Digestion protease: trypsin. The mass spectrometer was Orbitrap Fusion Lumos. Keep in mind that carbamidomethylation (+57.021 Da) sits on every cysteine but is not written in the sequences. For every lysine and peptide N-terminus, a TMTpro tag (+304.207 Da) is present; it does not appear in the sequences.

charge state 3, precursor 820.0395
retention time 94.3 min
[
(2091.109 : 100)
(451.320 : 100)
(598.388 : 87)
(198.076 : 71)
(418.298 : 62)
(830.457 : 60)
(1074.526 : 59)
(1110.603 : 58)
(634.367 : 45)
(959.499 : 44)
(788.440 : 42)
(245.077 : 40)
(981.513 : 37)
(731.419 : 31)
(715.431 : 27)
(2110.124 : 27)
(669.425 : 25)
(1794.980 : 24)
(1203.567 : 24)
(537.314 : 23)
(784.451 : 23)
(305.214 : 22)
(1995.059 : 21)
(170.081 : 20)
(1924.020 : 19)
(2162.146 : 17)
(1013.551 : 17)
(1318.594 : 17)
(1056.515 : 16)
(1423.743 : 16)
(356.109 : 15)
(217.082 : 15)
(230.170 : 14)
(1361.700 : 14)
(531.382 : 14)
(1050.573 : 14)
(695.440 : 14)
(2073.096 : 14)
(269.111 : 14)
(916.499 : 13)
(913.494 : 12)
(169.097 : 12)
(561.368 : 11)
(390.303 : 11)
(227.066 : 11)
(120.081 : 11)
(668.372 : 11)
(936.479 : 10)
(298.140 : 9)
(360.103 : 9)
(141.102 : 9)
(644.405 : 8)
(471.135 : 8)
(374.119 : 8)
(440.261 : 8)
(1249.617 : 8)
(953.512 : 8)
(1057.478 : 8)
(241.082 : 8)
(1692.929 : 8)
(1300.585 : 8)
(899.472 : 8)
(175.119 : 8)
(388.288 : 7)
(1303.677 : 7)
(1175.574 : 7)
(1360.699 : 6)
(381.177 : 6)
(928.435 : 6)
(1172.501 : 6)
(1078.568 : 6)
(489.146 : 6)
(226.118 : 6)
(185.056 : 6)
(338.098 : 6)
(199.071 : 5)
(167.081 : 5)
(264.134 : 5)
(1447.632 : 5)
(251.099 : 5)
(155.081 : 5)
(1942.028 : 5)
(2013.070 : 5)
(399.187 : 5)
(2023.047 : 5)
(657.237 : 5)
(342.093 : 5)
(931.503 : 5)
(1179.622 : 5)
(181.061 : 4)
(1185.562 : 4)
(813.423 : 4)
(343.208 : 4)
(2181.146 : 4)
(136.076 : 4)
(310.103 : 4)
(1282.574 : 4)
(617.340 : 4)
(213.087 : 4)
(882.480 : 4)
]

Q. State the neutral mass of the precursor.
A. In daltons, 2457.097, from (m/z − 1.00728) × 3.

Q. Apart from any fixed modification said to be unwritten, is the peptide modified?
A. Yep: phosphorylation on S3.

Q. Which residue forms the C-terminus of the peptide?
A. That is lysine (K).

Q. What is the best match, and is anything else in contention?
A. ILS(ph)DDEDEDEEDAFK [99%]

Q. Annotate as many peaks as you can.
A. 451.320 -> y1, 598.388 -> y2, 418.298 -> b1, 830.457 -> b5-H3PO4, 1074.526 -> b7-H3PO4, 959.499 -> b6-H3PO4, 715.431 -> b4-H3PO4, 669.425 -> y3, 1203.567 -> b8-H3PO4, 784.451 -> y4, 305.214 -> whole tag, 1318.594 -> b9-H3PO4, 356.109 -> int. EDE-H2O, 531.382 -> b2, 913.494 -> y5, 390.303 -> a1, 120.081 -> immonium F, 360.103 -> int. DDE, 374.119 -> int. EDE, 1057.478 -> b6, 928.435 -> b5, 1172.501 -> b7, 489.146 -> int. DEDE, 1447.632 -> b10-H3PO4, 342.093 -> int. DDE-H2O

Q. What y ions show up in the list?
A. y1, y2, y3, y4 and y5.

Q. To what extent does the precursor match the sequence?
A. We calculate m/z 820.0396, so the error is -0.1 ppm.